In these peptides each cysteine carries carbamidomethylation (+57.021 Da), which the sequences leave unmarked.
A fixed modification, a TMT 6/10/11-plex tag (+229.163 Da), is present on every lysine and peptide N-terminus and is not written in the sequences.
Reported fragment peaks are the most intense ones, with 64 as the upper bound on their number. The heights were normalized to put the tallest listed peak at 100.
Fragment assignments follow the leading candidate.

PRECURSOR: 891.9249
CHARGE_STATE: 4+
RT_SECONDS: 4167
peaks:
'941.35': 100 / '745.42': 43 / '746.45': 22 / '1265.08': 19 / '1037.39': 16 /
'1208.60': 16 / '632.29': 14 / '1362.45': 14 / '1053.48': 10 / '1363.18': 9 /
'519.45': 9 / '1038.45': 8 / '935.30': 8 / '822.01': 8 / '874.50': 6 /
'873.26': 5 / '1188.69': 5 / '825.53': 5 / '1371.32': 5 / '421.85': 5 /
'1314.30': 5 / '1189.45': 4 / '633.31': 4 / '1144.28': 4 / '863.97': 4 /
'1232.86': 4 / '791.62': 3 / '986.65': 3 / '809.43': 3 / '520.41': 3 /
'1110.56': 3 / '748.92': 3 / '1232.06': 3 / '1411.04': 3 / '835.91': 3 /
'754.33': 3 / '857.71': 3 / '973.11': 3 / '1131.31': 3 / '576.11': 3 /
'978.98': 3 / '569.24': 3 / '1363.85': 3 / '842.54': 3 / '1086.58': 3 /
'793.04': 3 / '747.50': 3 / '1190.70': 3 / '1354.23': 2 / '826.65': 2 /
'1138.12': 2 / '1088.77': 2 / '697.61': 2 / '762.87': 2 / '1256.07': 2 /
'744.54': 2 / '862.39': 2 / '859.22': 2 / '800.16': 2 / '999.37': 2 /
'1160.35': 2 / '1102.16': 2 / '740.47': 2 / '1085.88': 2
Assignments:
569.24 y4
754.33 y6
1037.39 y9
519.45 y9++
1188.69 y21++
1232.06 y22++
1362.45 y24++
632.29 b4
745.42 b5
842.54 b6
1265.08 b21++
633.31 b4 M+1
746.45 b5 M+1
1038.45 y9 M+1
Peptide call: SSVELPPYSGTLCSIQAEDELPDAGQEHQR and a sodium ion in place of a proton (+21.982 Da), position not fixed by the fragments [very likely]

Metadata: The study's record names Homo sapiens and Mus musculus. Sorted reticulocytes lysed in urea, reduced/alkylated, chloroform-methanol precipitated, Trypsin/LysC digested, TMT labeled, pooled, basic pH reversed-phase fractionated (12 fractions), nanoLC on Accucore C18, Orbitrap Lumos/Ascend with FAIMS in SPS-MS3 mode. Sample details: material: sorted blood reticulocytes; method: TMT multiplexed, SPS-MS3 with FAIMS; fraction: BPRP fraction 09. Protease for the digest: trypsin. For these spectra the fragmentation method was CID. Fragments were measured at unit resolution, so match them within 0.5 m/z.